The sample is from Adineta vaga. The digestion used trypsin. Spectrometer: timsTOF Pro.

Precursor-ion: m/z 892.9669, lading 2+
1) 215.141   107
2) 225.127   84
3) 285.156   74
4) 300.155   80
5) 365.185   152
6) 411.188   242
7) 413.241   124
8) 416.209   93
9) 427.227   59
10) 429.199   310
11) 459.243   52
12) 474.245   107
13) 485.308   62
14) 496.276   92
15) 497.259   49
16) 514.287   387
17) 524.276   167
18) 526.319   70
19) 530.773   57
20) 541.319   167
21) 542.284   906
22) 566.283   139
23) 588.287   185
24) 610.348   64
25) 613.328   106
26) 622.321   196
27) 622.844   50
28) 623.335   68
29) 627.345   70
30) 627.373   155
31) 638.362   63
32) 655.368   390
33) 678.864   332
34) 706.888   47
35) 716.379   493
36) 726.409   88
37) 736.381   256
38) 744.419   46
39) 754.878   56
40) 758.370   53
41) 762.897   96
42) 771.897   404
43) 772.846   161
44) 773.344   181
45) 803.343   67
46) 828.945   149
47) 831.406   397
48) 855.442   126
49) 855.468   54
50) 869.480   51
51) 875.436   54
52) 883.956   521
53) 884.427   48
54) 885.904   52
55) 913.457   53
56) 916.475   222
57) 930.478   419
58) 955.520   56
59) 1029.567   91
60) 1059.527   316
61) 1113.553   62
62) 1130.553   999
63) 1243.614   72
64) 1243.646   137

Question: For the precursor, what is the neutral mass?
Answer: Multiplying (m/z − 1.00728) by 2 gives a neutral mass of 1783.919 Da.

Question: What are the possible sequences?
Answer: EIADLIAEVDKNGNQR
Posterior probability: 0.99

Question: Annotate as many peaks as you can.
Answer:
* 215.141 = a2
* 225.127 = b2-H2O
* 300.155 = int. IAD
* 411.188 = b4-H2O
* 413.241 = int. IADL
* 429.199 = b4
* 474.245 = y4
* 514.287 = a5
* 524.276 = b5-H2O
* 542.284 = b5
* 588.287 = y5
* 613.328 = y11-H2O^2+
* 622.321 = y11^2+
* 627.373 = a6
* 655.368 = b6
* 678.864 = y12^2+
* 716.379 = y6
* 726.409 = b7
* 736.381 = y13^2+
* 762.897 = y14-H2O^2+
* 771.897 = y14^2+
* 831.406 = y7
* 855.442 = b8
* 883.956 = precursor-H2O^2+
* 913.457 = y8-NH3
* 930.478 = y8
* 1059.527 = y9
* 1130.553 = y10
* 1243.646 = y11

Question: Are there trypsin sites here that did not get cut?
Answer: 1, namely after K11.